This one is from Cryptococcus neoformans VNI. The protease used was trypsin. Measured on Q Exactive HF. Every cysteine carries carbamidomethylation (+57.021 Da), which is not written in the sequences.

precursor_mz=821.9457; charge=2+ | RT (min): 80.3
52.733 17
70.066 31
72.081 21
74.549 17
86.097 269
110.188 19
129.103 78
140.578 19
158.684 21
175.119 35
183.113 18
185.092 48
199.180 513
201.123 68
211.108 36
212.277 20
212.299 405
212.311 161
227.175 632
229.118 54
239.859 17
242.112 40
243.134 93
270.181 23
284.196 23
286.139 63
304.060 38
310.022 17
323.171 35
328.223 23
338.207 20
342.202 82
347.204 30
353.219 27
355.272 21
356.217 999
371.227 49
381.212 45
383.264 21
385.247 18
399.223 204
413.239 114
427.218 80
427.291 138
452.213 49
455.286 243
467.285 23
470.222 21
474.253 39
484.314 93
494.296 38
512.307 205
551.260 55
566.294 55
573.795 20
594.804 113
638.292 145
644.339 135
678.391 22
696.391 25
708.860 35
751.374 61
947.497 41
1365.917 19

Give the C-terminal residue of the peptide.
Arginine, i.e. R.

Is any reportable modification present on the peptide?
Yes, the peptide has oxidation on M13.

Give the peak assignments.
{"y1+ +R": 175.119, "y3+ +AT": 347.204, "y5+ +GM[Oxidation]": 551.260, "y6+ +S": 638.292, "y7+ +L": 751.374, "y9+ +PV": 947.497, "y9++": 474.253, "y11++ +PS": 566.294, "y12++ +G": 594.804, "y13++ +V": 644.339, "y14++ +E": 708.860, "b2+ +LI": 227.175, "b3+ +E": 356.217, "b4+ +V": 455.286, "b5+ +G": 512.307, "b7+ +PS": 696.391, "b3-H2O+": 338.207, "b5-H2O+": 494.296, "a2+": 199.180, "a3+": 328.223, "a4+": 427.291, "a5+": 484.314, "internal-LS-H2O": 183.113, "internal-PS": 185.092, "internal-LS": 201.123, "internal-EV-H2O": 211.108, "internal-EV": 229.118, "internal-GPS": 242.112, "internal-IE": 243.134, "internal-EVG": 286.139, "internal-IEV": 342.202, "internal-PSPV": 381.212, "internal-IEVG": 399.223, "imm(P)": 70.066, "imm(V)": 72.081, "imm(L/I)": 86.097}

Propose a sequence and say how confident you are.
1. LIEVGPSPVLSGM[Oxidation]ATR [99%]

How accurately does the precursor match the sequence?
Calculated m/z 821.9453 implies an error of +0.5 ppm.

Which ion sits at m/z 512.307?
The peak at m/z 512.307 is assigned to b5+, which represents the first 5 residues (LIEVG), charge 1+.

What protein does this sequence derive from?
Fatty acid synthase subunit beta, fungi type (CNAG_02099, J9VVH4), residues 2123 to 2138.

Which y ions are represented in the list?
y1, y3, y5, y6, y7, y9, y11, y12, y13 and y14.